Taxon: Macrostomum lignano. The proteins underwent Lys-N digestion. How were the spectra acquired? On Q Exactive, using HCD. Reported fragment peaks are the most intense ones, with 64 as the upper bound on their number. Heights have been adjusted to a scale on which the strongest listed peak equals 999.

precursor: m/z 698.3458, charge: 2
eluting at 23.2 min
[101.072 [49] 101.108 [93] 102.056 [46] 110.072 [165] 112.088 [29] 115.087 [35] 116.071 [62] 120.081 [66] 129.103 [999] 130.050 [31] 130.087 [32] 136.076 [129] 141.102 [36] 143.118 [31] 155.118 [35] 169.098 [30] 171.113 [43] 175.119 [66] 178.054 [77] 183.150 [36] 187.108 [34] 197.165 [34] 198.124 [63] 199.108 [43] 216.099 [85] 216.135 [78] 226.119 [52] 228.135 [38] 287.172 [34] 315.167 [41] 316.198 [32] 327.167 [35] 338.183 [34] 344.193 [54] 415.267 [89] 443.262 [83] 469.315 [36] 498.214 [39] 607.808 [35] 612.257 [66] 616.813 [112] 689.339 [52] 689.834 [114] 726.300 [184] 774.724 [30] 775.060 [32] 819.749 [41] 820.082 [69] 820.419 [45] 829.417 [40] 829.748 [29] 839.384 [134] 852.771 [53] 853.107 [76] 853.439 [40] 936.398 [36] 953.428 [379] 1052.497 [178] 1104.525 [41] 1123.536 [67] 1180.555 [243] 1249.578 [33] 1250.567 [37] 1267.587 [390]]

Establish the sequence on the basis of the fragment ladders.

The precursor sits at m/z 698.3458 with charge 2+, so the neutral mass is 1394.677 Da.

y series, reading in from the C-terminus, initial value water plus a proton (19.018):
y2 338.183: +319.165 = possibly R + Y (order not shown)
y3 498.214: +160.031 = C(+57.02)
y4 612.257: +114.043 = N
y5 726.300: +114.043 = N
y6 839.384: +113.084 = L/I
y7 953.428: +114.044 = N
y8 1052.497: +99.069 = V
y9 1123.536: +71.039 = A
y10 1180.555: +57.019 = G
y11 1267.587: +87.032 = S
The whole peptide (MH+) lies 128.10 above the last y ion, matching K

The b series is read from the N-terminus and starts from a proton (1.007):
b2 216.135: +215.128 = possibly K + S (order not shown)
b ion 344.193: +128.058 = possibly Q, or A + G (order not shown)
b ion 443.262: +99.069 = V

From these steps alone: KSGAVNLNNC(+57.02)(319.165 Da). Mass does not tell L from I, so L stands for either.

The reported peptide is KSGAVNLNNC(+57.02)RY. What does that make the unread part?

The gap of 319.165 is RY, calculated 319.164.
Its calculated mass is 1394.672 Da, and the precursor gives 1394.677.

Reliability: almost certain, 99%
Fragment ions: 101.11: a1 | 112.09: R-17 immonium | 136.08: Y immonium | 143.12: int. AV-28 | 171.11: int. AV | 198.12: b2-18 | 199.11: b2-17 | 216.10: int. SGA | 216.14: b2 | 228.14: int. NL | 315.17: int. SGAV | 316.20: a4 | 327.17: b4-17 | 338.18: y2 | 344.19: b4 | 415.27: a5 | 443.26: b5 | 498.21: y3 | 607.81: b11^2 | 612.26: y4 | 689.34: p-18^2 | 689.83: p-17^2 | 726.30: y5 | 839.38: y6 | 936.40: y7-17 | 953.43: y7 | 1052.50: y8 | 1123.54: y9 | 1180.56: y10 | 1249.58: y11-18 | 1250.57: y11-17 | 1267.59: y11